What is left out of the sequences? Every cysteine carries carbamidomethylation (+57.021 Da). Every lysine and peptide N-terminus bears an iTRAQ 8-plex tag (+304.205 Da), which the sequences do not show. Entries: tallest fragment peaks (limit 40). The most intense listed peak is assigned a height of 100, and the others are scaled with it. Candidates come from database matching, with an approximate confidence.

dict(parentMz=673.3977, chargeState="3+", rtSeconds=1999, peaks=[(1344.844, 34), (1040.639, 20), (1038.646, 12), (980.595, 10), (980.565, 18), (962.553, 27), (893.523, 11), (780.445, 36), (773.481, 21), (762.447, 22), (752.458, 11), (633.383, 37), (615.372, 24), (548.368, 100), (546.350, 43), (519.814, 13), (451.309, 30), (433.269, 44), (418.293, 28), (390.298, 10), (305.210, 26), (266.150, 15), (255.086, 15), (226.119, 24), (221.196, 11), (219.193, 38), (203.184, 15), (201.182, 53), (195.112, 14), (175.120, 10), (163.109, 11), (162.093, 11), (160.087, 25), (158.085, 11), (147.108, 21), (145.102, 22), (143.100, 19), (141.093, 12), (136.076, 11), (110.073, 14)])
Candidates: {"QLSFISPPAPQPK": "99%"}
Monoisotopic mass: 2017.1822 Da
Share of listed intensity explained: 56%
Source protein: U4/U6 small nuclear ribonucleoprotein Prp3 (Prpf3, Q922U1)
Species: Mus musculus
Precursor neutral mass: 2017.171 Da
Peak identities: 195.11 internal PP, 226.12 internal PQ, 266.15 internal PPA, 305.21 intact tag, 433.27 b1, 451.31 y1, 519.81 y7^2, 546.35 b2, 548.37 y2, 615.37 b3-18, 633.38 b3, 752.46 a4, 762.45 b4-18, 773.48 y4, 780.45 b4, 893.52 b5, 962.55 b6-18, 980.57 b6

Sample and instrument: The material is from Mus musculus. Conditions of this sample: material: cultured fibroblast cells; time: 24 h treatment; medium: DMEM with 10% fetal bovine serum; mixed in run: normal NIH-3T3 and Ras-transformed NIH-3T3 cells treated with vehicle (DMSO), geldanamycin, PU-H71 or pochoxime A. The digest was prepared with trypsin. Acquired on TripleTOF 5600.